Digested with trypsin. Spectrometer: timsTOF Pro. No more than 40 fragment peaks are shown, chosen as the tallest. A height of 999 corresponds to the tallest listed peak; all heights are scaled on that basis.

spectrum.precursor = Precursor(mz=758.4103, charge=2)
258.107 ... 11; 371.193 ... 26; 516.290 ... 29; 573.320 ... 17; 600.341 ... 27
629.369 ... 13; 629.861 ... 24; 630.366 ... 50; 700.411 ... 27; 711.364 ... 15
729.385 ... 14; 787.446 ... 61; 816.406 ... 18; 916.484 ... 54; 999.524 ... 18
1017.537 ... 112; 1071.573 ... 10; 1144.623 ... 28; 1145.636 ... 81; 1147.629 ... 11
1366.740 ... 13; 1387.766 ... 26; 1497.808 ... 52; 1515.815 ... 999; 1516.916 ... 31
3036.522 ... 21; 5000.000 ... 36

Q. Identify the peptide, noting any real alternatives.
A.
1. AGELKTESAIAAAQR | 99%

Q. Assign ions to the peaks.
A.
ion	m/z
b3	258.11
b4	371.19
y5	516.29
y11++	573.32
b6	600.34
y6	629.37
y12++	629.86
y7	700.41
b7-H2O	711.36
b7	729.39
y8	787.45
b8	816.41
y9	916.48
y10-H2O	999.52
y10	1017.54
b11	1071.57
y11	1145.64
y13	1387.77
precursor	1515.82

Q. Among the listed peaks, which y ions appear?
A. y5, y6, y7, y8, y9, y10, y11, y12 and y13.